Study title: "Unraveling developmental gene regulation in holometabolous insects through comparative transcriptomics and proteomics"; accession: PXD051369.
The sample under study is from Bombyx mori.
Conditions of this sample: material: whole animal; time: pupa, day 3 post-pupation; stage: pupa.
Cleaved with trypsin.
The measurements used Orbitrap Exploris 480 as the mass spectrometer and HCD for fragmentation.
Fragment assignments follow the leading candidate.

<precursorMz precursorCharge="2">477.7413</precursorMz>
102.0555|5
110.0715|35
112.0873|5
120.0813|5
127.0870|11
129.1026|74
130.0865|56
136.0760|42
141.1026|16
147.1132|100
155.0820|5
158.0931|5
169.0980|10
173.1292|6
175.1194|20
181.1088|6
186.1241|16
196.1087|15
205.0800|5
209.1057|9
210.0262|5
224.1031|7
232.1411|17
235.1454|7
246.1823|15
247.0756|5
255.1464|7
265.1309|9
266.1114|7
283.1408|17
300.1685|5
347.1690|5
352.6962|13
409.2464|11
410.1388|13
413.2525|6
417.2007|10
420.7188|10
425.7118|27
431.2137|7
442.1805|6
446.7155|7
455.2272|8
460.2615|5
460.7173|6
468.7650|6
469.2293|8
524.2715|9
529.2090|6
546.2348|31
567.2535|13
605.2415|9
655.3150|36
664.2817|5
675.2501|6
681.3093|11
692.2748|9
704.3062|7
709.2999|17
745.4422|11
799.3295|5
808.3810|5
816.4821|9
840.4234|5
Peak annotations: 147.1132 y1 | 246.1823 y2 | 409.2464 y3 | 524.2715 y4 | 655.3150 y5 | 840.4234 y6 | 420.7188 y6(2+) | 300.1685 b2 | 431.2137 b3 | 546.2348 b4 | 709.2999 b5 | 129.1026 y1-H2O | 130.0865 y1-NH3 | 283.1408 b2-NH3 | 529.2090 b4-NH3 | 692.2748 b5-NH3 | 681.3093 a5 | 469.2293 precursor-NH3(2+) | 247.0756 int(MD) | 410.1388 int(MDY) | 136.0760 imm(Y)
Leading candidate: NK(+57.02)MDYVK
Match probability: 90%
PTMs: carbamidomethylation on K2 | Elemental formula: C41H67N11O13S | Theoretical neutral mass: 953.4641 Da | Mass error: +4.2 ppm | Explained intensity: 55% | Precursor neutral mass: 953.468 Da | Residues the ladder does not order: none